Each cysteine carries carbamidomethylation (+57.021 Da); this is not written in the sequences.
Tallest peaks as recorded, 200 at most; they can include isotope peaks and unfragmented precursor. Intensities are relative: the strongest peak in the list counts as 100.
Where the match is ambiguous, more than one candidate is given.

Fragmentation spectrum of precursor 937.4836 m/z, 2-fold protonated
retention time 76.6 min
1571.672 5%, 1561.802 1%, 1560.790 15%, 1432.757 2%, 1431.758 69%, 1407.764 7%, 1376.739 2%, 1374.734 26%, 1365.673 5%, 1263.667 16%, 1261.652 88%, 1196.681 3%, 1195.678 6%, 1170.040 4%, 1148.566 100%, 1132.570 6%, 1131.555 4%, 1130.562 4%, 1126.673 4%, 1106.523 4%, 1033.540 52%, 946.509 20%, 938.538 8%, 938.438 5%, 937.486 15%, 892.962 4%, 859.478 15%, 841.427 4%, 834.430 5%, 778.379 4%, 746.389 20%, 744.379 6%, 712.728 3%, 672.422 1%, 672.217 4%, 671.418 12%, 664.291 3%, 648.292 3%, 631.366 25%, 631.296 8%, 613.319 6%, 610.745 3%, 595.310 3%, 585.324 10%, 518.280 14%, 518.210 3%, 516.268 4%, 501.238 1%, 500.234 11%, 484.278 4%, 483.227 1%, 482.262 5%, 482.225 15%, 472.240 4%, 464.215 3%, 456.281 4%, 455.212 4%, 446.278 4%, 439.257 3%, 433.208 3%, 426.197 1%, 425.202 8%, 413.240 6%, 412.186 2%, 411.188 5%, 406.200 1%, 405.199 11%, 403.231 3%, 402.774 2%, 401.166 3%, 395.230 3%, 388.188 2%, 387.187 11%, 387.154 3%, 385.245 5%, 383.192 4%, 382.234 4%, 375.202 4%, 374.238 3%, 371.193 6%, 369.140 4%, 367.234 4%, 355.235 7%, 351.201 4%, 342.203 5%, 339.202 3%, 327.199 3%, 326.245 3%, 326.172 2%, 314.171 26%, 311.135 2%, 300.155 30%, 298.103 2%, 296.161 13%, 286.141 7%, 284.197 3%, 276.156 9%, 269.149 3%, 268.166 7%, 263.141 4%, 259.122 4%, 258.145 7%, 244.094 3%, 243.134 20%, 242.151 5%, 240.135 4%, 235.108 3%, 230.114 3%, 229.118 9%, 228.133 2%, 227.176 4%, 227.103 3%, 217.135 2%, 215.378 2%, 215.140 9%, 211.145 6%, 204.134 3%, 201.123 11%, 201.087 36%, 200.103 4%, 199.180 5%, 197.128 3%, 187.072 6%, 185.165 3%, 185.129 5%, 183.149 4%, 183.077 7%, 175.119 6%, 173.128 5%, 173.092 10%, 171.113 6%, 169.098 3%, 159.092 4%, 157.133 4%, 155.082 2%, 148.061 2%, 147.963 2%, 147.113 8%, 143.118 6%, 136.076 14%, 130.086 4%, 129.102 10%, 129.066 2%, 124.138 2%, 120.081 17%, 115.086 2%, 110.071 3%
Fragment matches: 129.102 is y1-H2O+, 130.086 is y1-NH3+, 143.118 is int. GL-CO, 147.113 is y1+, 157.133 is int. AL-CO, 171.113 is int. GL, 173.092 is a2+, 173.128 is int. SL-CO, 183.077 is b2-H2O+, 185.129 is int. AL, 187.072 is int. EG, 199.180 is int. LL-CO, 201.087 is b2+, 201.123 is int. SL, 215.140 is int. LE-CO, 227.176 is int. LL, 229.118 is int. LD, 243.134 is int. LE, 258.145 is y2-H2O+, 276.156 is y2+, 284.197 is int. GLL, 296.161 is b3-H2O+, 300.155 is int. LEG, 314.171 is b3+, 342.203 is int. LLD, 371.193 is int. ALEG, 387.187 is y3-H2O+, 388.188 is y3-H2O+ iso1, 405.199 is y3+, 406.200 is y3+ iso1, 413.240 is int. LEGL, 425.202 is b4-H2O+, 472.240 is a5+, 482.225 is b5-H2O+, 483.227 is b5-H2O+ iso1, 500.234 is b5+, 501.238 is b5+ iso1, 518.280 is y4+, 585.324 is a6+, 595.310 is b6-H2O+, 613.319 is b6+, 631.366 is y5+, 746.389 is y6+, 841.427 is b8+, 859.478 is y7+, 937.486 is parent++, 946.509 is y8+, 1033.540 is y9+, 1130.562 is y10-H2O+, 1148.566 is y10+, 1261.652 is y11+, 1374.734 is y12+, 1431.758 is y13+, 1432.757 is y13+ iso1, 1560.790 is y14+, 1561.802 is y14+ iso1
Best match: EALEGLLDSSLDLLEEK 99%
Molecular formula: C81H136N18O32; Theoretical neutral mass: 1872.9568 Da; Precursor mass error: -2.2 ppm; Share of listed intensity explained: 68%; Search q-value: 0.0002; Neutral mass: 1872.953 Da; Order not fixed by the main ion series: E1-A2

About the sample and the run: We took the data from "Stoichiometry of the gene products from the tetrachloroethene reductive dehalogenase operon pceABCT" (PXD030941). The digest was prepared with trypsin. Instrument of acquisition: Orbitrap Exploris 480.